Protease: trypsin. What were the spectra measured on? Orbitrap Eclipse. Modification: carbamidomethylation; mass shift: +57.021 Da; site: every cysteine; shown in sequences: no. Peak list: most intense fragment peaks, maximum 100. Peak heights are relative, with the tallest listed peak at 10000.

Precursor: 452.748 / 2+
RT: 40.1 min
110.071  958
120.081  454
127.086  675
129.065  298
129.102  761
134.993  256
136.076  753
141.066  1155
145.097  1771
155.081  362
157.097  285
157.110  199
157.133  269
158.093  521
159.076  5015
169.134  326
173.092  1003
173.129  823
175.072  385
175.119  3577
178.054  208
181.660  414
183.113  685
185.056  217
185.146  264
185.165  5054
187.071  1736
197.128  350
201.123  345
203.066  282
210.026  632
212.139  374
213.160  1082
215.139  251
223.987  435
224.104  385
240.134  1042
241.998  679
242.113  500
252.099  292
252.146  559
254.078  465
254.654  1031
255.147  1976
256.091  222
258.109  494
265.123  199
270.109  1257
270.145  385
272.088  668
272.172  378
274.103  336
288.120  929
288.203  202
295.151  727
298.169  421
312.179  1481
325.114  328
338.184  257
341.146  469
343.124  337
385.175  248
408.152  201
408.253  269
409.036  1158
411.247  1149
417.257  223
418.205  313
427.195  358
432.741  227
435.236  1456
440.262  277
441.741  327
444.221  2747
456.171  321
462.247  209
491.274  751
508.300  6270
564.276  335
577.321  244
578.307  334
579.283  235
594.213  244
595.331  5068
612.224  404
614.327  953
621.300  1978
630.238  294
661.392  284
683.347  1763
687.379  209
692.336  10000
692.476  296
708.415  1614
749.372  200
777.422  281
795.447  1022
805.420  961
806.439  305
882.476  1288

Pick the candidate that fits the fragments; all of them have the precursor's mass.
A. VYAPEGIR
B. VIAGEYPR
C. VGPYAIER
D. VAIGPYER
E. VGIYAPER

Answer: B (VIAGEYPR). Series b and y, matched ions: 3 for A, 8 for B, 3 for C, 4 for D and 3 for E.

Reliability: 0.99
Ion assignments: imm Y 136.076, y1-H2O 157.110, y1-NH3 158.093, y1 175.119, a2 185.165, b2 213.160, y2-NH3 255.147, int(AGE) 258.109, y2 272.172, y3-NH3 418.205, y3 435.236, y4 564.276, y5 621.300, y6 692.336, y7 805.420
Probable second peptide in the scan: DATADSSLSPVHR [z=3] - b2 187.071, b3 288.120, y2 312.179, y3 411.247, y4 508.300, y5 595.331, y6 708.415, y7 795.447, y8 882.476